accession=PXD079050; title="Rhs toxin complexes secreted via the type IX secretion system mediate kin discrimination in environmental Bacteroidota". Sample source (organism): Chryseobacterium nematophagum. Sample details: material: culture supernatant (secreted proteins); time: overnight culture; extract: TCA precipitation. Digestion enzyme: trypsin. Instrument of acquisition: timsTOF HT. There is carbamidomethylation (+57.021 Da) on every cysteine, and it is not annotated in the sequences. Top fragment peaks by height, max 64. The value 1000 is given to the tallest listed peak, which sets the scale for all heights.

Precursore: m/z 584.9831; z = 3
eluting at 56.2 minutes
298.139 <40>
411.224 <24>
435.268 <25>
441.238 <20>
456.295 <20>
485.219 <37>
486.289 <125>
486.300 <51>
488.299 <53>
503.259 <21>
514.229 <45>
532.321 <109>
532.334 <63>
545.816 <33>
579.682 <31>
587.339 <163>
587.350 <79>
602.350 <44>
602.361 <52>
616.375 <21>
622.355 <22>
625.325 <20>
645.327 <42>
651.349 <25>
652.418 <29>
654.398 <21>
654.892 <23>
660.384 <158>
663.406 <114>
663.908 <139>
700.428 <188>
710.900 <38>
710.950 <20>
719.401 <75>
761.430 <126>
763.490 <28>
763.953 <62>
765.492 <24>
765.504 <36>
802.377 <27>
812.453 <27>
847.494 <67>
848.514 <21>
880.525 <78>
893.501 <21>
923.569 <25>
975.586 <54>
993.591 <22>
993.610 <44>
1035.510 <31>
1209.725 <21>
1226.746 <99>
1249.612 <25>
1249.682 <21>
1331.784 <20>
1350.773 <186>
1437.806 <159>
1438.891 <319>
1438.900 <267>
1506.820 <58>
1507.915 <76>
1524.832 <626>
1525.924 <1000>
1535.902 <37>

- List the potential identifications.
  EVSSFLDKFLTPIEK - confident

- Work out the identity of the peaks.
  298.139: b3-H2O, 441.238: internal-TPIE, 486.289: y4, 488.299: y8++, 545.816: y9++, 587.339: y5, 602.350: y10++, 625.325: b11-H2O++, 645.327: b6-H2O, 700.428: y6, 710.900: y12-NH3++, 719.401: y12++, 812.453: y14++, 847.494: y7, 975.586: y8, 1035.510: b9-H2O, 1350.773: y11, 1437.806: y12, 1506.820: y13-H2O, 1524.832: y13

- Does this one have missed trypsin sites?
  1; cleavage was missed after K8.

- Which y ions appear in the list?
  y4, y5, y6, y7, y8, y9, y10, y11, y12, y13 and y14.